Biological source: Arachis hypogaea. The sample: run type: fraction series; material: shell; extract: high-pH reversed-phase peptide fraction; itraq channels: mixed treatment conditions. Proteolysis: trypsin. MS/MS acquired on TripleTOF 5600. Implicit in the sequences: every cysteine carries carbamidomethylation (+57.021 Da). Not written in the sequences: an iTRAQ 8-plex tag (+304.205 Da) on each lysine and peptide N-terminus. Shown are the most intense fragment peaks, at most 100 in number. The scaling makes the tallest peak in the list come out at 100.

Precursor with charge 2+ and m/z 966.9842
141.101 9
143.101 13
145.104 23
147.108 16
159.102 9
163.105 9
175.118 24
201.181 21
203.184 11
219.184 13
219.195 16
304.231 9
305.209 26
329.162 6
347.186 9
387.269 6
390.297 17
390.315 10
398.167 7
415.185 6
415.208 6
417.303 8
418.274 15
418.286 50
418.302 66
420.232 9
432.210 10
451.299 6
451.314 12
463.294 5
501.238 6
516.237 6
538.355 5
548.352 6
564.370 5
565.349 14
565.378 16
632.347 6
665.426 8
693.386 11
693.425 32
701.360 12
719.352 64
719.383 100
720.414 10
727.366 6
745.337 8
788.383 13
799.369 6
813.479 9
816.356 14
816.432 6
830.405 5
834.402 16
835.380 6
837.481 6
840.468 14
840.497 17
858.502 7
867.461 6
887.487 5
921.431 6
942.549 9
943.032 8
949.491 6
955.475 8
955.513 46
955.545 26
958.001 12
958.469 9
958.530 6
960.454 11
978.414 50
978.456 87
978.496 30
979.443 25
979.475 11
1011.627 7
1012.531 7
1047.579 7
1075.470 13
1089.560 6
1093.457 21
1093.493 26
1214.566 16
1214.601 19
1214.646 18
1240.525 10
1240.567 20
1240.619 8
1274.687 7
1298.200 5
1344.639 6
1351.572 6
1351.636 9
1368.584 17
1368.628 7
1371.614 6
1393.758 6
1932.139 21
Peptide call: IFQFN[+0.9840]GSN[+0.9840]SSIQER
Match probability: 0.99
Theoretical neutral mass: 1931.9532 Da | Mass error: +0.3 ppm | Share of listed intensity explained: 30% | Bonds covered: 10 of 13 | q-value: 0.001 | Taxon: Arachis hypogaea | Precursor neutral mass: 1931.954 Da | Stretches of unproven order: S10-E13
Ions assigned: 175.118 (y1) | 390.297 (a1) | 418.302 (b1) | 632.347 (y5) | 665.426 (a3) | 693.425 (b3) | 701.360 (y6-H2O) | 834.402 (y7) | 840.497 (b4) | 921.431 (y8) | 955.513 (b5) | 958.469 (prec-NH3²⁺) | 960.454 (y9-H2O) | 978.456 (y9) | 1012.531 (b6) | 1075.470 (y10-H2O) | 1093.493 (y10) | 1214.601 (b8) | 1240.525 (y11) | 1351.572 (y12-NH3) | 1368.584 (y12) | 1371.614 (b10-NH3)